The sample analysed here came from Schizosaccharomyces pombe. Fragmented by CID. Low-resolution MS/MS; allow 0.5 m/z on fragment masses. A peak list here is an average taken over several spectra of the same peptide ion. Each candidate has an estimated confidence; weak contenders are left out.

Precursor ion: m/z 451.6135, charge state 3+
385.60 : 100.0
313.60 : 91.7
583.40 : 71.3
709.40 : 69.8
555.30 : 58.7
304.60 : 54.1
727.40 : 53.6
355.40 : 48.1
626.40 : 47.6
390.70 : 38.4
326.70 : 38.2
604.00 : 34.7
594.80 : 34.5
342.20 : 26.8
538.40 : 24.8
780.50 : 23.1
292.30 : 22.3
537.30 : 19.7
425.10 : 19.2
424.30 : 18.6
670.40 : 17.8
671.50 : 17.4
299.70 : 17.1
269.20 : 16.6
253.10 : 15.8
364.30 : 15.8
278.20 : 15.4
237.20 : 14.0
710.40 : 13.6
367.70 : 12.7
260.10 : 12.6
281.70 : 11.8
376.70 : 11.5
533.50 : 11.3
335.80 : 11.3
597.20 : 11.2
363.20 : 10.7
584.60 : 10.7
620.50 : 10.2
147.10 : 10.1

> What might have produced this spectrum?
LRPSTAGSPILIK
Confidence: 0.99
Could also be: none found

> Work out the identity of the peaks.
y1 = 147.10 | y2 = 260.10 | y5 = 583.40 | y5 2+ = 292.30 | y6 = 670.40 | y6 2+ = 335.80 | y7 = 727.40 | y7 2+ = 364.30 | y12 2+ = 620.50 | b5 = 555.30 | b5 2+ = 278.20 | b6 = 626.40 | b6 2+ = 313.60 | b7 2+ = 342.20 | b8 2+ = 385.60 | b12 2+ = 604.00 | y8-H2O = 780.50 | b2-NH3 = 253.10 | b5-H2O = 537.30 | b8-H2O 2+ = 376.70 | b12-H2O 2+ = 594.80 | y5 isotope = 584.60

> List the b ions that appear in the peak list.
b5, b6, b7, b8 and b12.